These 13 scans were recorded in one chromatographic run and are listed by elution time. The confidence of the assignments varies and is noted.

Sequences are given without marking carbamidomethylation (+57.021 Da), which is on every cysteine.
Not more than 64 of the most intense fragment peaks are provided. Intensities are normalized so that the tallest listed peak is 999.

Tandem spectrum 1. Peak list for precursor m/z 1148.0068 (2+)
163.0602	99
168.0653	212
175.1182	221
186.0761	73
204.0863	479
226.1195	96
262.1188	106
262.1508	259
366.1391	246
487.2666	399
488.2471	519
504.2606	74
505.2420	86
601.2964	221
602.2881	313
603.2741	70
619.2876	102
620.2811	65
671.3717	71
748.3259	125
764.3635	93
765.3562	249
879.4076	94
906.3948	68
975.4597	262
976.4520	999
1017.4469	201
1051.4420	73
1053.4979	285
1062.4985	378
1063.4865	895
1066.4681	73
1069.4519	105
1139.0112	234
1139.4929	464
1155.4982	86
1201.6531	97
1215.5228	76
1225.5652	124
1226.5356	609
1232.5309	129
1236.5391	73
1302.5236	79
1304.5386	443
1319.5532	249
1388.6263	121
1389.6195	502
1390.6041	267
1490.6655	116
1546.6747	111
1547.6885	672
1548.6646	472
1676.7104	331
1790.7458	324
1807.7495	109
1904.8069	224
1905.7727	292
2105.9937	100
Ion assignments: 175.1182 y1 +R, 262.1508 y2 +S, 488.2471 y4 +PQ[Deamidated], 602.2881 y5 +N, 765.3562 y6 +Y, 879.4076 y7 +N, 976.4520 y8 +P, 1063.4865 y9 +S, 1226.5356 y10 +Y, 1389.6195 y11 +Y, 1490.6655 y12 +T, 1547.6885 y13 +G, 1676.7104 y14 +E, 1790.7458 y15 +N, 1905.7727 y16 +N[Deamidated], 262.1188 b2 +FN, 505.2420 b4 +KN[Deamidated], 619.2876 b5 +N, 748.3259 b6 +E, 906.3948 b8 +GT, 1069.4519 b9 +Y, 1232.5309 b10 +Y, 1319.5532 b11 +S, 1807.7495 b15, 1904.8069 b16 +P, 1017.4469 b17(2+) +Q[Deamidated], 1051.4420 b9-18, 1302.5236 b11-17, 1139.0112 parent-18(2+), 1139.4929 parent-17(2+)
Putative peptide: FNKN[Deamidated]NEGTYYSPNYNPQ[Deamidated]SR
ID confidence: strong, 85%
Could also be: FNKNN[Deamidated]EGTYYSPNYNPQ[Deamidated]SR (very weak, 5%)
Positional isomers that this scan does not fully resolve.
PTMs: deamidation on N4 and deamidation on Q17; Intensity explained: 63%; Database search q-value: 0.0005; Protein's organism: Homo sapiens; Precursor neutral mass: 2293.999 Da

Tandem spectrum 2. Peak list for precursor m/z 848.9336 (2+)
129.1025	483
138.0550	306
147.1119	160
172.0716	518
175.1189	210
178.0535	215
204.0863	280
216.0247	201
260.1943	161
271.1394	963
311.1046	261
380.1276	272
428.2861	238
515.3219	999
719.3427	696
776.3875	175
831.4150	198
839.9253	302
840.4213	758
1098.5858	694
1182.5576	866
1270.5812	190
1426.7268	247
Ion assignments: 147.1119 y1 +K, 260.1943 y2 +I, 428.2861 y4 +PA, 515.3219 y5 +S, 1098.5858 y10, 1426.7268 y13 +AQE, 172.0716 b2 +NG, 271.1394 b3 +V, 1182.5576 b11, 719.3427 b14(2+) +SPA, 129.1025 y1-18, 839.9253 parent-18(2+), 840.4213 parent-17(2+)
Putative peptide: NGVAQEPVHLDSPAIK and a sodium ion in place of a proton (+21.982 Da), position not fixed by the fragments
ID confidence: weak, 40%
Precursor neutral mass: 1695.853 Da

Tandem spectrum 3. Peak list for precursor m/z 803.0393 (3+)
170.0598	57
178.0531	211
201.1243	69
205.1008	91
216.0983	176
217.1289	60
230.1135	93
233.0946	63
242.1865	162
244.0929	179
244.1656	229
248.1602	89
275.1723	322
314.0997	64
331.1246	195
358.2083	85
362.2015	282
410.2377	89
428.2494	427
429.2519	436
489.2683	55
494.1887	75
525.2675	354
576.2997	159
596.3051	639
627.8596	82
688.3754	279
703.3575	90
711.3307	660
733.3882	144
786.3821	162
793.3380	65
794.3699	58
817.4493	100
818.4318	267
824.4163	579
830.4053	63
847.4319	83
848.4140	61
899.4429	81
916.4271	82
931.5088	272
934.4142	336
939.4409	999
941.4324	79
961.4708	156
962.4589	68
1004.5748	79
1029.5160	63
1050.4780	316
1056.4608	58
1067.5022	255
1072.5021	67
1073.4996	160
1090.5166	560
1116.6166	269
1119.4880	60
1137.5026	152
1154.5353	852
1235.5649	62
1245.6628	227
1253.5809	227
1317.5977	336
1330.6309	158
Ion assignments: 248.1602 y2 +TK, 362.2015 y3 +N, 525.2675 y4 +Y, 596.3051 y5 +A, 711.3307 y6 +D, 824.4163 y7 +L, 939.4409 y8 +D, 1067.5022 y9 +Q, 1154.5353 y10 +S, 1317.5977 y11 +Y, 242.1865 b2 +LK, 733.3882 b6, 847.4319 b7 +N, 961.4708 b8 +N, 1090.5166 b9 +E, 1253.5809 b10 +Y, 1050.4780 y9-17, 1137.5026 y10-17, 830.4053 b7-17, 1072.5021 b9-18, 1073.4996 b9-17, 1235.5649 b10-18, 216.0983 int. SQ, 244.0929 int. NE, 331.1246 int. SQD, 494.1887 int. NEYS
Putative peptide: LKTQ[Deamidated]FNNNEYSQDLDAYNTK
ID confidence: weak, 55%
Could also be: LKTQFN[Deamidated]NNEYSQDLDAYNTK (weak, 40%)
Positional isomers that this scan does not fully resolve.
Protein's organism: Homo sapiens; Precursor neutral mass: 2406.096 Da

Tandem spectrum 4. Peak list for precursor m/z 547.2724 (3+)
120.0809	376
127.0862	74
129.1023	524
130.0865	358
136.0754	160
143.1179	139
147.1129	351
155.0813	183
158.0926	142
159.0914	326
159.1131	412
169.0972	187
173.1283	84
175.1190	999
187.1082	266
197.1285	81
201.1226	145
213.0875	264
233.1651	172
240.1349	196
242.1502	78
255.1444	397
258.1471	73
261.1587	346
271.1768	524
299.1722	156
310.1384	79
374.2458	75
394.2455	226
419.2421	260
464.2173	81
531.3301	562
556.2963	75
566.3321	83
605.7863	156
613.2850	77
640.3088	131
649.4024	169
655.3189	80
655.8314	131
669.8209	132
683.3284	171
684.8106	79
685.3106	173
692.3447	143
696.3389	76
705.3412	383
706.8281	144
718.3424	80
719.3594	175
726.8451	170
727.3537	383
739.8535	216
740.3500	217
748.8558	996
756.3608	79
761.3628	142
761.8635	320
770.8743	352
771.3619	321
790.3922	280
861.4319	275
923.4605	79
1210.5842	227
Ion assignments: 147.1129 y1 +K, 727.3537 y13(2+), 770.8743 y14(2+) +S, 187.1082 b2 +VS, 258.1471 b3 +A, 129.1023 y1-18, 130.0865 y1-17, 683.3284 y12-17(2+), 718.3424 y13-18(2+), 761.8635 y14-18(2+), 169.0972 b2-18, 240.1349 b3-18, 159.1131 a2, 159.0914 Imm-W
Putative peptide: VSALLTPAEQTGTWK with a calcium ion in place of two protons (+37.947 Da) (unlocalised)
ID confidence: weak, 40%
Precursor neutral mass: 1638.795 Da

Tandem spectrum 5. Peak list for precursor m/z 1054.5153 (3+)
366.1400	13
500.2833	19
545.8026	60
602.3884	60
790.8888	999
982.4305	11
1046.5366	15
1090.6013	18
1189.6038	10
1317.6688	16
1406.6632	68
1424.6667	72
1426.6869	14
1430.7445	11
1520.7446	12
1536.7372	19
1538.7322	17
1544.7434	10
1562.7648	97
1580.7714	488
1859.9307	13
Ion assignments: -
Putative peptide: none found
Precursor neutral mass: 3160.524 Da

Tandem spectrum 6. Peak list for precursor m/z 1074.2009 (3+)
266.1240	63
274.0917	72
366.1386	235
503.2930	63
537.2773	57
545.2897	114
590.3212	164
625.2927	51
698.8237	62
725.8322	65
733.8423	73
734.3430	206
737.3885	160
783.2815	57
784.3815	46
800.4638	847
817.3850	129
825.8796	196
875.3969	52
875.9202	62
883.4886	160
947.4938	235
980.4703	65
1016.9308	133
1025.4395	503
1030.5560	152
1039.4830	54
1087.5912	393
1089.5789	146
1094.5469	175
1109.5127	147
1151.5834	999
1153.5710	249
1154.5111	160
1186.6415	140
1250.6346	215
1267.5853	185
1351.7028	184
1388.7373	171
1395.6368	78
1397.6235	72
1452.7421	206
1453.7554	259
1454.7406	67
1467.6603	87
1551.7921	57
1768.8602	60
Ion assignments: 503.2930 y4, 590.3212 y5 +S, 800.4638 y7 +PL, 947.4938 y8 +M[Oxidation], 1094.5469 y9 +F, 1151.5834 y10 +G, 1250.6346 y11 +V, 1351.7028 y12 +T, 1452.7421 y13 +T, 1551.7921 y14 +V, 266.1240 b2 +HQ, 537.2773 b5 +GTI, 737.3885 b7 +TV, 980.4703 b9 +NE, 1109.5127 b10 +E, 1267.5853 b12 +GT, 1395.6368 b13 +Q, 733.8423 b14(2+) +A, 883.4886 y8-64, 1030.5560 y9-64, 1388.7373 y13-64, 625.2927 b12-18(2+), 825.8796 b16-18(2+), 875.9202 b17-17(2+), 734.3430 b14(2+) isotope, 1453.7554 y13 isotope
Putative peptide: HQGTITVNEEGTQATTVTTVGFM[Oxidation]PLSTQVR isolated at M+1
ID confidence: moderate, 75%
Could also be: HQGTITVNEEGTQ[Deamidated]ATTVTTVGFM[Oxidation]PLSTQVR (very weak, 10%)
A deamidated peptide is hard to tell from a heavier isotope of the unmodified one.
Protein's organism: Homo sapiens; Precursor neutral mass: 3219.581 Da (M+1 peak)

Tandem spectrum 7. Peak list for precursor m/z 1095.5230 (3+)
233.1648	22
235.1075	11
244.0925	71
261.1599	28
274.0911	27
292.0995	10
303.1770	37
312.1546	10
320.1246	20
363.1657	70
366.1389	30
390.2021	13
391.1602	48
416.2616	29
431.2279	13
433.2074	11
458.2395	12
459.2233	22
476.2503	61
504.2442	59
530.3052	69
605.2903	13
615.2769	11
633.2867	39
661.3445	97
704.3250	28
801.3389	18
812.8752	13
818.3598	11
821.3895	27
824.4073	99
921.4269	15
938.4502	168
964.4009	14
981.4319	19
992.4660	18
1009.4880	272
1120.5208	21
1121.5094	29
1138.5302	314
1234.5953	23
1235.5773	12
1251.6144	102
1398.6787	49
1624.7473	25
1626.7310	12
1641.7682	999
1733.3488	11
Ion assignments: -
Putative peptide: no reliable match
Precursor neutral mass: 3283.547 Da

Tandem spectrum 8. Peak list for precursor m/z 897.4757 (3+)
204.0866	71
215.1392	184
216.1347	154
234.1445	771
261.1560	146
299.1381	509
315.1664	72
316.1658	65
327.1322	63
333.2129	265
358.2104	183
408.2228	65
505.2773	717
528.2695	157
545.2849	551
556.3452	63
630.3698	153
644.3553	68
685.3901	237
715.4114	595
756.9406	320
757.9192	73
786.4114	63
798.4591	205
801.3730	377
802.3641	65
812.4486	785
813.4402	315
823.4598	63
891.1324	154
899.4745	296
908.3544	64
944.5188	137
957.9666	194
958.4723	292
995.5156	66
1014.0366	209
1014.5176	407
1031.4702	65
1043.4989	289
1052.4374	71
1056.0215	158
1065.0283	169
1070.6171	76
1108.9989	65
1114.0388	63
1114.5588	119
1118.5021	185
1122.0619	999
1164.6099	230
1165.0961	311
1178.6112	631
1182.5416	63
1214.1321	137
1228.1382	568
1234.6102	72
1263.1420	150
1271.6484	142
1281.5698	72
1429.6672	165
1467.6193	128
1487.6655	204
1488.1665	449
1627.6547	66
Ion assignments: 234.1445 y2 +SK, 333.2129 y3 +V, 630.3698 y11(2+), 823.4598 y15(2+), 944.5188 y17(2+) +LE, 528.2695 b4, 801.3730 b7 +GTD, 1043.4989 b9 +LE, 1429.6672 b13, 957.9666 b17(2+), 1014.5176 b18(2+) +I, 1065.0283 b19(2+) +T, 1122.0619 b20(2+) +N, 1178.6112 b21(2+) +I, 1228.1382 b22(2+) +V, 1271.6484 b23(2+) +S, 216.1347 y2-18, 215.1392 y4-17(2+), 644.3553 y6-17, 1056.0215 b19-18(2+), 1263.1420 b23-17(2+), 891.1324 parent-17(3+), 958.4723 b17(2+) isotope
Putative peptide: IREEGTDLEVTAN[Deamidated]RISEITNIVSK isolated at M+2
ID confidence: strong, 90%
PTMs: deamidation on N13; Intensity explained: 45%; Protein's organism: Homo sapiens; Precursor neutral mass: 2689.405 Da (M+2 peak)

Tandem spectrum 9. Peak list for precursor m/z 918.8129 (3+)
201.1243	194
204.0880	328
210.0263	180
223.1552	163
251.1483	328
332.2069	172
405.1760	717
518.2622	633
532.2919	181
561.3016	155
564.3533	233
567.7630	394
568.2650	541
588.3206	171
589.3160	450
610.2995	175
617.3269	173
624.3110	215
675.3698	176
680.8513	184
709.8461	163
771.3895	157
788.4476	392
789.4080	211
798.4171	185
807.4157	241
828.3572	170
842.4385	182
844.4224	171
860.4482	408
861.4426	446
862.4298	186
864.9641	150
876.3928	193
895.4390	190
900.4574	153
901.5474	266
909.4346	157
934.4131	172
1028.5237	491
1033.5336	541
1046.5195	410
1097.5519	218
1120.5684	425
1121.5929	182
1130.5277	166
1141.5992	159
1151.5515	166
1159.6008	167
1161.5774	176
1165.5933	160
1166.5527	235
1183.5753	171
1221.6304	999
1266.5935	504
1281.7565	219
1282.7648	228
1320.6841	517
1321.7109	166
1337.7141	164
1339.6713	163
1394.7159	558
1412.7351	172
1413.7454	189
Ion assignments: -
Putative peptide: no peptide assigned
Precursor neutral mass: 2753.417 Da

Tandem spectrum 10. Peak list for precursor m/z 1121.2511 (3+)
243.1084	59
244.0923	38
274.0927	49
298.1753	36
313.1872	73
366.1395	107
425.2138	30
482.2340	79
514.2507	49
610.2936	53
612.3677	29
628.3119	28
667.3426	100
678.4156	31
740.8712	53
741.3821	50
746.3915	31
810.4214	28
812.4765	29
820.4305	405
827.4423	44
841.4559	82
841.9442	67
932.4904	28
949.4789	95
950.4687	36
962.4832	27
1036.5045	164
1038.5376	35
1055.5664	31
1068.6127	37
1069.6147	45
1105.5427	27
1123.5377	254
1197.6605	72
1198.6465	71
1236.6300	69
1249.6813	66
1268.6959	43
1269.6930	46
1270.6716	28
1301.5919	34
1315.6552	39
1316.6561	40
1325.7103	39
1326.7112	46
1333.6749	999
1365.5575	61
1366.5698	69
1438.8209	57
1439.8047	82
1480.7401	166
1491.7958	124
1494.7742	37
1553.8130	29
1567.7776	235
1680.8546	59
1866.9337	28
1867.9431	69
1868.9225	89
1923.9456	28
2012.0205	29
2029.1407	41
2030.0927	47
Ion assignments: 425.2138 y3 +SYR, 482.2340 y4 +G, 610.2936 y5 +Q, 820.4305 y7 +PI, 949.4789 y8 +E, 1036.5045 y9 +S, 1123.5377 y10 +S, 1236.6300 y11 +L, 1333.6749 y12 +P, 667.3426 y12(2+), 1480.7401 y13 +F, 740.8712 y13(2+), 1567.7776 y14 +S, 1680.8546 y15 +L, 1923.9456 y17 +N[Deamidated]Q, 962.4832 y17(2+), 313.1872 b3 +IAQ, 827.4423 b7, 1068.6127 b9 +KL, 1197.6605 b10 +E, 1268.6959 b11 +A, 1325.7103 b12 +G, 1438.8209 b13 +I, 1553.8130 b14 +N[Deamidated], 841.4559 b15(2+) +Q, 1105.5427 y10-18, 1315.6552 y12-18, 1316.6561 y12-17, 1038.5376 y19-18(2+), 810.4214 b7-17, 932.4904 b17-18(2+), 2012.0205 b18-17, 244.0923 int. N[Deamidated]Q, 298.1753 int. PLS, 514.2507 int. PLSSE, 1069.6147 b9 isotope, 1269.6930 b11 isotope, 1326.7112 b12 isotope
Putative peptide: IAQWQSLKLEAGIN[Deamidated]QLSFPLSSEPIQGSYR
ID confidence: weak, 60%
Could also be: IAQWQSLKLEAGINQ[Deamidated]LSFPLSSEPIQGSYR (very weak, 25%); IAQWQ[Deamidated]SLKLEAGINQLSFPLSSEPIQGSYR (very weak, 10%)
Positional isomers that this scan does not fully resolve.
Protein's organism: Homo sapiens; Precursor neutral mass: 3360.731 Da

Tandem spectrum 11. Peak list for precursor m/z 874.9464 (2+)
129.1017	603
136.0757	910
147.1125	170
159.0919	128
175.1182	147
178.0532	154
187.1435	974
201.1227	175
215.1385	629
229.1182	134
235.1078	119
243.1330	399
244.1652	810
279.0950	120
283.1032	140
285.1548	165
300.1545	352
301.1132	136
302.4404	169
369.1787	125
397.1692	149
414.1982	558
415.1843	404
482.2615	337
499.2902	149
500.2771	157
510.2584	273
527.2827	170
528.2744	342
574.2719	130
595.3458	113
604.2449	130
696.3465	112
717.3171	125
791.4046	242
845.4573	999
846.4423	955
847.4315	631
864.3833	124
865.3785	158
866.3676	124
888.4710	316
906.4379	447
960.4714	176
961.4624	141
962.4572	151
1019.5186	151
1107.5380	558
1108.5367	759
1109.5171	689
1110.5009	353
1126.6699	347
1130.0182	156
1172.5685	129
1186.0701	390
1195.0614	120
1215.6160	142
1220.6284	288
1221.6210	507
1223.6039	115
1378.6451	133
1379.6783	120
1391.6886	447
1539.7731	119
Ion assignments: 147.1125 y1 +K, 244.1652 y2 +P, 846.4423 y7, 961.4624 y8 +D, 1108.5367 y9 +F, 1221.6210 y10 +I, 243.1330 b2 +IE, 300.1545 b3 +G, 414.1982 b4 +N, 527.2827 b5 +L, 129.1017 y1-18, 397.1692 b4-17, 510.2584 b5-17, 215.1385 a2, 499.2902 a5, 283.1032 int. EGN-18, 285.1548 int. GNL, 301.1132 int. EGN, 136.0757 Imm-Y, 962.4572 y8 isotope
Putative peptide: IEGNLIFDPN[Deamidated]NYLPK isolated at M+1
ID confidence: strong, 85%
PTMs: deamidation on N10; Intensity explained: 41%; Protein's organism: Homo sapiens; Precursor neutral mass: 1747.878 Da (M+1 peak)

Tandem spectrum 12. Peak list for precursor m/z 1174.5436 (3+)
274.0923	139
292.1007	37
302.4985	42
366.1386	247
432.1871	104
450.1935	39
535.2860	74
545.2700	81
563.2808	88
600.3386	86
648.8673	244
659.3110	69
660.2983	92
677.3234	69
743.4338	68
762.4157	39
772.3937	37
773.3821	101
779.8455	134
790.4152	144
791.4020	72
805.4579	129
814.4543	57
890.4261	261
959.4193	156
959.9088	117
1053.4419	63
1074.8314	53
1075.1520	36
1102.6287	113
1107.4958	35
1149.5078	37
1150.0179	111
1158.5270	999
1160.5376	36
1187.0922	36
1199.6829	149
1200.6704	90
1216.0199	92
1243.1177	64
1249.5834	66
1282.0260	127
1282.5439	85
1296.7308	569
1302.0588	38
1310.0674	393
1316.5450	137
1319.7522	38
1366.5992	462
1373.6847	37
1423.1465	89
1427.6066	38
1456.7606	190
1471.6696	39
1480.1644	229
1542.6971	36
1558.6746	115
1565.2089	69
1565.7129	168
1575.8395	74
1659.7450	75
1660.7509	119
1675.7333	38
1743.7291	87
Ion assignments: 890.4261 y7, 1558.6746 y12, 779.8455 y12(2+), 959.4193 y15(2+) +PFD, 1053.4419 y17(2+) +ST, 1158.5270 y19(2+) +PL, 1216.0199 y20(2+) +D, 1310.0674 y22(2+) +GM, 1366.5992 y23(2+) +L, 1423.1465 y24(2+) +I, 1480.1644 y25(2+) +N, 1565.2089 y27(2+) +GI, 450.1935 b5, 563.2808 b6 +I, 677.3234 b7 +N, 790.4152 b8 +I, 1427.6066 y11-17, 1149.5078 y19-18(2+), 1150.0179 y19-17(2+), 1471.6696 y25-17(2+), 432.1871 b5-18, 545.2700 b6-18, 659.3110 b7-18, 660.2983 b7-17, 772.3937 b8-18, 773.3821 b8-17, 535.2860 a6, 762.4157 a8, 1565.7129 y27(2+) isotope
Putative peptide: TAGYGINILGMDPLSTPFDNEFYN[Deamidated]GLCNRDR
ID confidence: moderate, 80%
Precursor neutral mass: 3520.609 Da

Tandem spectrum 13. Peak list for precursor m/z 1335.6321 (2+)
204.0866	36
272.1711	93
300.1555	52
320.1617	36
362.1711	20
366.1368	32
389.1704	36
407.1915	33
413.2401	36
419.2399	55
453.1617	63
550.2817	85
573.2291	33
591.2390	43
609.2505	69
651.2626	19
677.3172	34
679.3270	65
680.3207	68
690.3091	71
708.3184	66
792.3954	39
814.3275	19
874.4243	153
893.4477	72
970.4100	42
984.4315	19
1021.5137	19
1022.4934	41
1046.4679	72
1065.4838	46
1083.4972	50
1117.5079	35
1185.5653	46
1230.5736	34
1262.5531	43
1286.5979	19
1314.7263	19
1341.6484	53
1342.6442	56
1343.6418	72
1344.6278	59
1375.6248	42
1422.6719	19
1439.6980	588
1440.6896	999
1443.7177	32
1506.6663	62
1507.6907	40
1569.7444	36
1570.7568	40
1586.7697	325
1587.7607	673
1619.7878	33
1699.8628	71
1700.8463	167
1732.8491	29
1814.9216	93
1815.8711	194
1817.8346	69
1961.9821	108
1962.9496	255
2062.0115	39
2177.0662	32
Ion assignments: 272.1711 y2 +PR, 419.2399 y3 +F, 550.2817 y4 +M, 679.3270 y5 +E, 792.3954 y6 +L, 893.4477 y7 +T, 1022.4934 y8 +Q[Deamidated], 1185.5653 y9 +Y, 1286.5979 y10 +T, 1343.6418 y11 +G, 1440.6896 y12 +P, 1587.7607 y13 +F, 1700.8463 y14 +I, 1815.8711 y15 +D, 1962.9496 y16 +F, 2062.0115 y17 +V, 2177.0662 y18 +D, 320.1617 b3 +GVY, 407.1915 b4 +S, 609.2505 b6 +SD, 708.3184 b7 +V, 970.4100 b9 +FD, 1083.4972 b10 +I, 1230.5736 b11 +F, 1422.6719 y12-18, 1569.7444 y13-18, 591.2390 b6-18, 690.3091 b7-18, 1065.4838 b10-18, 362.1711 int. DVF, 389.1704 int. SSDV, 453.1617 int. YSSD, 1570.7568 y13-18 isotope
Putative peptide: GVYSSDVFDIFPGTYQ[Deamidated]TLEMFPR
ID confidence: very strong, 98%
PTMs: deamidation on Q16; Intensity explained: 61%; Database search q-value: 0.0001; Protein's organism: Homo sapiens; Precursor neutral mass: 2669.250 Da

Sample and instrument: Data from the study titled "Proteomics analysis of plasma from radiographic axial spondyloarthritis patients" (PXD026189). The sample was obtained from Homo sapiens. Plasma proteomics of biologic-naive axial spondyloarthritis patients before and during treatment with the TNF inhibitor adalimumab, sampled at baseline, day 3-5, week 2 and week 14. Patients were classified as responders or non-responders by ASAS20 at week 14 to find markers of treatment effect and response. The sample: material: depleted plasma; time: baseline; treatment: none (pre-treatment); clinical group: axial spondyloarthritis, responder. The protease used was trypsin. The mass spectrometer was Q Exactive HF.